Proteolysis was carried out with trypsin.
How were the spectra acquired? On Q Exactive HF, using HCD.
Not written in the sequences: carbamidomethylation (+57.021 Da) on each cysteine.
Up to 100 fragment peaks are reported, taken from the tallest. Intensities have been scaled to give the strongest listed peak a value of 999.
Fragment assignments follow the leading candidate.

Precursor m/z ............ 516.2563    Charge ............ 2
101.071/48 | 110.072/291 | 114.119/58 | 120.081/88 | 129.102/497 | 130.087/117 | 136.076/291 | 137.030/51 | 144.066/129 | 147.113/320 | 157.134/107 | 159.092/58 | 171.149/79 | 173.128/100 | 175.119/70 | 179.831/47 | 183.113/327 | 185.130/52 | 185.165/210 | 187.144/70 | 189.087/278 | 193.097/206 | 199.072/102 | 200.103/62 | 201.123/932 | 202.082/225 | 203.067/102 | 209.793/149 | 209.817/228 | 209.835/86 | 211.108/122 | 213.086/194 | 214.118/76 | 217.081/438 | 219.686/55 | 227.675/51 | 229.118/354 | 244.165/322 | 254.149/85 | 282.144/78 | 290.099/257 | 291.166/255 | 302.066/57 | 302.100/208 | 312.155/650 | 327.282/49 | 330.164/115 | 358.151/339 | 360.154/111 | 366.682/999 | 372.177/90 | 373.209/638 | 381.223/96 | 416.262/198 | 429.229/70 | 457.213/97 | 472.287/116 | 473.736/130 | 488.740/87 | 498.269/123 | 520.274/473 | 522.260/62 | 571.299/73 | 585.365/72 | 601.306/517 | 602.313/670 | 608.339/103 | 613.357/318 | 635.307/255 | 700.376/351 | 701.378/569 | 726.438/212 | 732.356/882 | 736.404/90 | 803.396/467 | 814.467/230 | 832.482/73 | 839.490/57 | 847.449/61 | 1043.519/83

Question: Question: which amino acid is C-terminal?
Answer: Lysine, K.

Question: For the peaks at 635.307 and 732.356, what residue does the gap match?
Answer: The gap equals 97.049 and corresponds to proline (P), which has a residue mass of 97.053.

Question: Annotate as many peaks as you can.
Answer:
  147.11 y1 +K
  373.21 y3 +PE
  520.27 y4 +F
  635.31 y5 +D
  732.36 y6 +P
  366.68 y6^2+
  803.40 y7 +A
  229.12 b2 +EV
  129.10 y1-H2O
  130.09 y1-NH3
  211.11 b2-H2O
  282.14 b3-H2O
  201.12 a2
  360.15 PDF internal
  120.08 F immonium

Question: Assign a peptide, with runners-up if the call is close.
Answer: EVAPDFPEK, probability 99%

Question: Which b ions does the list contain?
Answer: b2.

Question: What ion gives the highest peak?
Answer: m/z 366.682 represents y6^2+, namely the last 6 residues (PDFPEK), charge 2+.

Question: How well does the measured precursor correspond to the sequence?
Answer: From the calculated m/z, 516.2558, an error of +0.9 ppm follows.

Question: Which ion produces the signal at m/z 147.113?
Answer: The m/z 147.113 peak is y1, meaning the last residue (K), charge 1+.